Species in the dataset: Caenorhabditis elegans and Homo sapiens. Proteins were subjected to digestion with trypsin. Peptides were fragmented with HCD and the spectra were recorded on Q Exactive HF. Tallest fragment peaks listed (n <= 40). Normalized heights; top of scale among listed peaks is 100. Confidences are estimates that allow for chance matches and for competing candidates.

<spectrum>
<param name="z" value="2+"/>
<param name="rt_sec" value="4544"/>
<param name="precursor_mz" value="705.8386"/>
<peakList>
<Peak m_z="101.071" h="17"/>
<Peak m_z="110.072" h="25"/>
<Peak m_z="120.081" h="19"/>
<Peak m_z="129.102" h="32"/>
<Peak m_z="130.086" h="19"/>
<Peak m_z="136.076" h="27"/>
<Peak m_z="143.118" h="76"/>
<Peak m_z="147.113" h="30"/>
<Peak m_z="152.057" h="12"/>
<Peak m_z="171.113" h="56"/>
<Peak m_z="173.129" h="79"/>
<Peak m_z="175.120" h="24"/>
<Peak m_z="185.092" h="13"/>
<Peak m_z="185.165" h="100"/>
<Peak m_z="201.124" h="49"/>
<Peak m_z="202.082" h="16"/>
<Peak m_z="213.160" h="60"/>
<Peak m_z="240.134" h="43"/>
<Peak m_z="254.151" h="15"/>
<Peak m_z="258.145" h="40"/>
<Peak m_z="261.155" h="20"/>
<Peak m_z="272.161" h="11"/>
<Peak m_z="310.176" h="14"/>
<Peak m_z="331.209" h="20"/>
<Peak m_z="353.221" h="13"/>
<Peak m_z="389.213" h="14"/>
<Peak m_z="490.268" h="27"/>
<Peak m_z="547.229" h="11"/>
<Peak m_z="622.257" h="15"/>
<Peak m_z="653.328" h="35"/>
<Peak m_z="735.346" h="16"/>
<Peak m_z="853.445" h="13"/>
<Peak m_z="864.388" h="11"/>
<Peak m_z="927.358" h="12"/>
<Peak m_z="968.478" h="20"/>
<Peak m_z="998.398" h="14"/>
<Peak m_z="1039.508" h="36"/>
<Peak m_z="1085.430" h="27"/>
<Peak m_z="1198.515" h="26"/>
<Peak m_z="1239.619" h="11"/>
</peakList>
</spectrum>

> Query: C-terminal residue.
Lysine (K).

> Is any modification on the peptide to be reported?
None to report.

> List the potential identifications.
LVLSADEEDEYK (prob. 0.99)

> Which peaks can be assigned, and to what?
{"129.102": "y1-H2O", "130.086": "y1-NH3", "136.076": "Y immonium", "147.113": "y1", "185.165": "a2", "213.160": "b2", "254.151": "int. LSA-H2O", "272.161": "int. LSA", "310.176": "y2", "927.358": "y7", "998.398": "y8", "1085.430": "y9", "1198.515": "y10"}

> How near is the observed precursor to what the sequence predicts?
The calculated m/z comes out at 705.8354, for an error of +4.6 ppm.

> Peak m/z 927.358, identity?
That peak, m/z 927.358, is y7: the last 7 residues (DEEDEYK), charge 1+.

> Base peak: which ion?
At m/z 185.165 the ion is a2, which denotes the first 2 residues (LV), charge 1+, minus CO.

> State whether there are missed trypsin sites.
Missed sites: 0.